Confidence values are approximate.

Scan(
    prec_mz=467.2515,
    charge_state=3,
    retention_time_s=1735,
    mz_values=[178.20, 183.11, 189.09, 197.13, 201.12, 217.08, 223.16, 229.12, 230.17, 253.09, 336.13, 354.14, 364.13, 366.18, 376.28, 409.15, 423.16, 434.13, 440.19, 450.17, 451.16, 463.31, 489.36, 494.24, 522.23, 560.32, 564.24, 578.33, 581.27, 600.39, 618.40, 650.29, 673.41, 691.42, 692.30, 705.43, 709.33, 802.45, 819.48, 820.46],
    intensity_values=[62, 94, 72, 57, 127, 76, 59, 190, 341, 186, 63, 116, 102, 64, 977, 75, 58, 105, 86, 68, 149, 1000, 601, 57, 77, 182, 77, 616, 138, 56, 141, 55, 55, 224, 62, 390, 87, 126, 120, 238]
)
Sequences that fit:
1) NTDHIQLDSK(tmt) (99%)
Modified residues: a TMT 6/10/11-plex tag on K10 | Theoretical neutral mass: 1398.7306 Da | Precursor error: +1.5 ppm | Intensity explained: 70% | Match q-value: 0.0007 | Stretches of unproven order: N1-I5
Identified fragments:
463.31  y2
376.28  y1
578.33  y3
230.17  tag ion
691.42  y4
229.12  internal LD
253.09  internal DH
560.32  y3-H2O
451.16  b4-NH3
581.27  b5
201.12  internal LD-CO
802.45  y5-NH3
819.48  y5
354.14  internal TDH
709.33  b6
564.24  b5-NH3
217.08  internal TD
189.09  internal TD-CO
450.17  b4-H2O
366.18  internal DHI
336.13  internal TDH-H2O
692.30  b6-NH3
223.16  y2-H2O++
494.24  internal DHIQ
673.41  y4-H2O

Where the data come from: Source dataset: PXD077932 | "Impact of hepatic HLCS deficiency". Sample organism: Mus musculus. The sample: run type: fraction series; material: liver; genotype: Hlcs floxed; time: 24 h fasted; tmt mix: eGFP-injected control and iCre-injected Hlcs liver knockout; fraction: 7. Protein cleavage by trypsin. MS/MS on Orbitrap Fusion Lumos, fragmentation by HCD.